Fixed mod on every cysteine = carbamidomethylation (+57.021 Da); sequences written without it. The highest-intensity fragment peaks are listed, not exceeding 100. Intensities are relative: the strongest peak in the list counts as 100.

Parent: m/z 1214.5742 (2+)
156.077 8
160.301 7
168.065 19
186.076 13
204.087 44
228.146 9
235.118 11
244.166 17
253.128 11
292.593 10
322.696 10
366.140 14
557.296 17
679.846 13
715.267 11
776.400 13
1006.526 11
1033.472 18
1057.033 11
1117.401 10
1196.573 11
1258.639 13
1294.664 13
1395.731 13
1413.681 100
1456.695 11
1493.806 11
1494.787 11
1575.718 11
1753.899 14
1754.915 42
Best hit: EADPLAASEASQPKPCPPEVTPH
ID confidence: 90%
Runners-up: none
Formula: C104H162N28O37S
Theoretical neutral mass: 2427.1376 Da
Error: -1.6 ppm
Intensity explained: 16%
Cleavages seen: 6 of 22
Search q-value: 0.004
Cleavage: one end was not made by the enzyme
Order not shown by the fragments: E1-D3, P4-Q12, P13-K14, P15-C16, P17-T21
Annotated peaks:
| m/z | ion |
|---|---|
| 156.077 | y1 |
| 253.128 | y2 |
| 776.400 | y7 |
| 1033.472 | y9 |
| 1057.033 | y20^2 |
| 1258.639 | y11 |
| 1456.695 | y13-17 |

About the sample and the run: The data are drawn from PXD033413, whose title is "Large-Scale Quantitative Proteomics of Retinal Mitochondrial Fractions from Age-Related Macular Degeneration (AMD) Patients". The sample derives from Homo sapiens. Sample conditions: material: retinal pigment epithelium, organelle-enriched fraction; clinical group: no AMD (Minnesota Grading System stage 1). Protease: trypsin. Note that the instrument was Orbitrap Fusion Lumos.